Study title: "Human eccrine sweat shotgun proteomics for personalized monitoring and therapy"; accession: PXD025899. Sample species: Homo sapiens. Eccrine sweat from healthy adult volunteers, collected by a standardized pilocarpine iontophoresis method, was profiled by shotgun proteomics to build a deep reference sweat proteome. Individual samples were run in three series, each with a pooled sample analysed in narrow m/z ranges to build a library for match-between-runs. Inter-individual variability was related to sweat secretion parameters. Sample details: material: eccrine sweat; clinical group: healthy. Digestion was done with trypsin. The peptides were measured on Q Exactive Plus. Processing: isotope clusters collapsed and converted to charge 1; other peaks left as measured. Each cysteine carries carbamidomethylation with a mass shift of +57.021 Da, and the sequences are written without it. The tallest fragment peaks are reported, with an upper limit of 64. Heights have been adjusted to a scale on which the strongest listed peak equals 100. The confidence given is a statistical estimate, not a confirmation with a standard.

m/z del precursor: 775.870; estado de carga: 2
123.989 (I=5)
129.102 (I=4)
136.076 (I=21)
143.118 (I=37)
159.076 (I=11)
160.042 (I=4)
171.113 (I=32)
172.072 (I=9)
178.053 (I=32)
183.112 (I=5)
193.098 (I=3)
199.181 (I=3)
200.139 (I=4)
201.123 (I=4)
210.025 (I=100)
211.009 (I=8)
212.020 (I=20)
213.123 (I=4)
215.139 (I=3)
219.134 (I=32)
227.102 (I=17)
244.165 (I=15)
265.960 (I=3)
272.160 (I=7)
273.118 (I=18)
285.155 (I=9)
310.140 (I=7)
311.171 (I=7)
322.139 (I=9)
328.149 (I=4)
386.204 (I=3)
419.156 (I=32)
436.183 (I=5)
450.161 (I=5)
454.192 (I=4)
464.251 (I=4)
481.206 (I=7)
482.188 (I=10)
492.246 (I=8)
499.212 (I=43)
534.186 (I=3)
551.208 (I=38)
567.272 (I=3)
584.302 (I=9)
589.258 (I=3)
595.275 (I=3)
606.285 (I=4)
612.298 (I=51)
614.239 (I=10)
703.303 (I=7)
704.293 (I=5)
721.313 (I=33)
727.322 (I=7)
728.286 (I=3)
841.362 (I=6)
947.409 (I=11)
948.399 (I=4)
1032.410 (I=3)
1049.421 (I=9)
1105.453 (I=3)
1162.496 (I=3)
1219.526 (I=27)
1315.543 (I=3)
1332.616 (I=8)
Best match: AVTGYNDPETGNIIS 99%
PTMs: none
Chemical formula: C66H103N17O26
Calculated mass: 1549.7260 Da
Explained intensity: 52%
Cleavages seen: 8 of 14
Protein match: Desmoplakin (DSP, P15924)
Position in protein: 2335-2349
Taxon: Homo sapiens
Observed mass: 1549.725 Da
Cleavage: one end was not made by the enzyme
Residues whose order the peaks leave open: A1-V2, G4-Y5, P8-E9, T10-N12, I14-S15
Peak labels:
123.989 (I=5) <unknown>
129.102 (I=4) <unknown>
136.076 (I=21) <imm. Y>
143.118 (I=37) <a2>
159.076 (I=11) <unknown>
160.042 (I=4) <unknown>
171.113 (I=32) <b2>
172.072 (I=9) <unknown>
178.053 (I=32) <unknown>
183.112 (I=5) <unknown>
193.098 (I=3) <unknown>
199.181 (I=3) <unknown>
200.139 (I=4) <unknown>
201.123 (I=4) <y2-H2O>
210.025 (I=100) <unknown>
211.009 (I=8) <unknown>
212.020 (I=20) <unknown>
213.123 (I=4) <unknown>
215.139 (I=3) <unknown>
219.134 (I=32) <y2>
227.102 (I=17) <unknown>
244.165 (I=15) <a3>
265.960 (I=3) <unknown>
272.160 (I=7) <b3>
273.118 (I=18) <int. TGN>
285.155 (I=9) <int. GNI>
310.140 (I=7) <int. PET-H2O>
311.171 (I=7) <b4-H2O>
322.139 (I=9) <int. TGY>
328.149 (I=4) <int. PET>
386.204 (I=3) <int. TGNI>
419.156 (I=32) <unknown>
436.183 (I=5) <int. TGYN>
450.161 (I=5) <int. GYND>
454.192 (I=4) <unknown>
464.251 (I=4) <a5>
481.206 (I=7) <unknown>
482.188 (I=10) <unknown>
492.246 (I=8) <b5>
499.212 (I=43) <int. PETGN>
534.186 (I=3) <unknown>
551.208 (I=38) <unknown>
567.272 (I=3) <unknown>
584.302 (I=9) <unknown>
589.258 (I=3) <b6-NH3>
595.275 (I=3) <unknown>
606.285 (I=4) <b6>
612.298 (I=51) <int. PETGNI>
614.239 (I=10) <unknown>
703.303 (I=7) <b7-H2O>
704.293 (I=5) <b7-NH3>
721.313 (I=33) <b7>
727.322 (I=7) <unknown>
728.286 (I=3) <unknown>
841.362 (I=6) <unknown>
947.409 (I=11) <b9>
948.399 (I=4) <unknown>
1032.410 (I=3) <unknown>
1049.421 (I=9) <unknown>
1105.453 (I=3) <unknown>
1162.496 (I=3) <unknown>
1219.526 (I=27) <b12>
1315.543 (I=3) <unknown>
1332.616 (I=8) <b13>